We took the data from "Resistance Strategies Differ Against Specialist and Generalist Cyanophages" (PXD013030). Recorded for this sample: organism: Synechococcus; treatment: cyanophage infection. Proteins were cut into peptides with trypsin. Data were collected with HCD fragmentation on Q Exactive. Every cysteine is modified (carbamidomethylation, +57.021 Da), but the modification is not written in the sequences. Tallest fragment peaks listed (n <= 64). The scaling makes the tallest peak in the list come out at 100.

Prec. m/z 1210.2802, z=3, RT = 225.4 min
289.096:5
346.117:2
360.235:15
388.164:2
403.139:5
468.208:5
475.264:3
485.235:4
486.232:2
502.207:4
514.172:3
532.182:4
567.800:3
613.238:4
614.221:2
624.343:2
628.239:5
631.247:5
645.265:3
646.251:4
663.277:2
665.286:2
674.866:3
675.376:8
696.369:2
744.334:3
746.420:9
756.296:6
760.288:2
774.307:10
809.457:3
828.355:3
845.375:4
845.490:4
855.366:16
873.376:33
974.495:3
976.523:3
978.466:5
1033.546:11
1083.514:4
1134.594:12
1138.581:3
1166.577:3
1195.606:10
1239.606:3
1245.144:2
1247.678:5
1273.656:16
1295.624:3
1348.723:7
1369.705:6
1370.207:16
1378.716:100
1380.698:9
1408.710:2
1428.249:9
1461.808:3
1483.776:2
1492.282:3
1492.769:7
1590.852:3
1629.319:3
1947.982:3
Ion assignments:
360.235 → y3
475.264 → y4
675.376 → y6
746.420 → y7
845.490 → y8
976.523 → y9
1033.546 → y10
1134.594 → y11
567.800 → y11^2
1247.678 → y12
624.343 → y12^2
1348.723 → y13
674.866 → y13^2
1461.808 → y14
1590.852 → y15
1947.982 → y18
974.495 → y18^2
1138.581 → y21^2
1195.606 → y22^2
1245.144 → y23^2
1273.656 → y24^2
1378.716 → y26^2
1428.249 → y27^2
1492.282 → y28^2
1629.319 → y31^2
646.251 → b6
774.307 → b7
873.376 → b8
1083.514 → b10
1239.606 → b12
1369.705 → y26-H2O^2
1370.207 → y26-NH3^2
1483.776 → y28-NH3^2
468.208 → b5-H2O
628.239 → b6-H2O
756.296 → b7-H2O
855.366 → b8-H2O
289.096 → internal-CQ
346.117 → internal-GCQ
388.164 → internal-CQV
403.139 → internal-GGCQ
Match: ELEGGCQVPIGVNSQINNEELTLTGMVASLDGKR
Match probability: 90%
Competing matches: n/a
Modified residues: only the fixed ones | Molecular formula: C151H254N44O55S2 | Mass error: +8.7 ppm | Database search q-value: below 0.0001 | Precursor neutral mass: 3627.819 Da